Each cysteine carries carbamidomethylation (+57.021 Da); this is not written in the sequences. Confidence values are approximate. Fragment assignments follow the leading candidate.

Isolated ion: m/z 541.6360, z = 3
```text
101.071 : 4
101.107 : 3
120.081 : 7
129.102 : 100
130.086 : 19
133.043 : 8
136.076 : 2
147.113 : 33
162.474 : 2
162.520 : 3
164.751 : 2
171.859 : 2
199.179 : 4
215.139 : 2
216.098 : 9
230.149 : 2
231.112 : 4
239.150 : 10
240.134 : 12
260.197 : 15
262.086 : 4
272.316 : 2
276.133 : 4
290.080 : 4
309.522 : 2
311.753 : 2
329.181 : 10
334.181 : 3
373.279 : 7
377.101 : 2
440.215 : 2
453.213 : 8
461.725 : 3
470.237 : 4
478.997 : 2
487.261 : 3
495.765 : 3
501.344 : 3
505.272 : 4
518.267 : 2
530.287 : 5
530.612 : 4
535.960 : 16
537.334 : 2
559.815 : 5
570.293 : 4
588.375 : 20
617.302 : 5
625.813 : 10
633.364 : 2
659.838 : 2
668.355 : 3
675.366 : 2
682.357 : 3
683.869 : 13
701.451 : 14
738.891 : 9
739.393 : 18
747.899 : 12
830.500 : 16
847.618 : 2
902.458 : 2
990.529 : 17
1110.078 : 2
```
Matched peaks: 129.102 -> y1-H2O | 147.113 -> y1 | 588.375 -> y5 | 130.086 -> y1-NH3 | 739.393 -> y12-NH3++ | 990.529 -> y8 | 535.960 -> prec-NH3+++ | 830.500 -> y7 | 260.197 -> y2 | 701.451 -> y6 | 683.869 -> y11++ | 240.134 -> b2-NH3 | 747.899 -> y12++ | 329.181 -> internal LSQ | 625.813 -> b10++ | 239.150 -> b2-H2O | 216.098 -> internal SQ | 738.891 -> b12++ | 133.043 -> imm C(cam) | 453.213 -> b7-NH3++ | 373.279 -> y3 | 120.081 -> b2-H2O++ | 617.302 -> b10-NH3++ | 559.815 -> y9++ | 276.133 -> internal QF | 290.080 -> internal CE | 505.272 -> b4 | 101.071 -> imm Q | 262.086 -> internal CE-CO | 495.765 -> y8++ | 682.357 -> b11++ | 461.725 -> b7++ | 487.261 -> b4-H2O | 101.107 -> a1 | 501.344 -> y4 | 230.149 -> internal TK | 675.366 -> y11-NH3++ | 633.364 -> b5 | 518.267 -> b8++
Best match: KQFTKCELSQLLK
Confidence in the match: confident
Alternative assignments: none
PTMs: only the fixed ones; Chemical formula: C72H123N19O21S; Calculated mass: 1621.8862 Da; Matched intensity: 87%; Organism: Homo sapiens; Neutral mass: 1621.886 Da

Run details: Organism of origin: Homo sapiens. Conditions of this sample: material: UPS1 protein standard spike-in; dose: 600 fmol UPS1; method: Q Exactive shotgun LC-MS/MS. Which fragmentation method? HCD.